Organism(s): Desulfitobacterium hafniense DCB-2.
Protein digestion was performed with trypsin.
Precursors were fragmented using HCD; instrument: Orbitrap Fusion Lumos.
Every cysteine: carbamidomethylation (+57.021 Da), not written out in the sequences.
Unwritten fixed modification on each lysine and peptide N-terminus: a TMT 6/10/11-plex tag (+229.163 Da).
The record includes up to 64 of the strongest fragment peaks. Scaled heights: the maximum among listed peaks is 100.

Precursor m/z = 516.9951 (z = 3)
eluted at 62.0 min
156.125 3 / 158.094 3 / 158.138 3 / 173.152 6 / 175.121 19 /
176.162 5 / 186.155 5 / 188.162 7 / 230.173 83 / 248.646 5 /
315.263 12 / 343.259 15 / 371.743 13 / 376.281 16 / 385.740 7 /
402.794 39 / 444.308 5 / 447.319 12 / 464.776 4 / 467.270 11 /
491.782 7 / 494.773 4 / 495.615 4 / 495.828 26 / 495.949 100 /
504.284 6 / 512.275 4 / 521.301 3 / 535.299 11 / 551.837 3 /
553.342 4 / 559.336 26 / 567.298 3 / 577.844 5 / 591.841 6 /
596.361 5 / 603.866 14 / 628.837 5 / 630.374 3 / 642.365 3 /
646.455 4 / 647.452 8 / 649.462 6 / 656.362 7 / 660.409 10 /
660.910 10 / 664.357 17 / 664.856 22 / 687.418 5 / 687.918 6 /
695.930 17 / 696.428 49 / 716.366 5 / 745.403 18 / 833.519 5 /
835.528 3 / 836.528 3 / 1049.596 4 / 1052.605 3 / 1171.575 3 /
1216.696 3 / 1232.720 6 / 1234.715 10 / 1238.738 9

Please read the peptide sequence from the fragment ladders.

Neutral mass 1547.963 Da (precursor m/z 516.9951, 3+).

b-ion series, N-terminus onward, starting at 1.007 (a proton):
b1 343.259: +342.252 = L/I with the terminal +229.16
b2 444.308: +101.049 = T
b3 559.336: +115.028 = D
b4 630.374: +71.038 = A
b5 745.403: +115.029 = D
Beyond the last b ion, up to the whole peptide (MH+, less water): 785.56 = unidentified residues

So far the sequence reads LTDAD[785.56 Da], with masses in place of the unread parts. Leu and Ile weigh the same, so both are written L.

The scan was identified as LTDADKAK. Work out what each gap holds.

K(tmt)AK(tmt) accounts for the 785.56 gap (calc. 785.553).
Whole peptide: calculated 1547.949 Da, measured 1547.963.

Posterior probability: 0.99
Assigned peaks:
tag ion: 230.173
y3^2: 402.794
b3: 559.336
y5^2: 495.828
b5: 745.403
y1: 376.281
b1: 343.259
y7^2: 603.866
a1: 315.263
y2: 447.319
b2: 444.308
y6^2: 553.342
b6^2: 551.837
b4: 630.374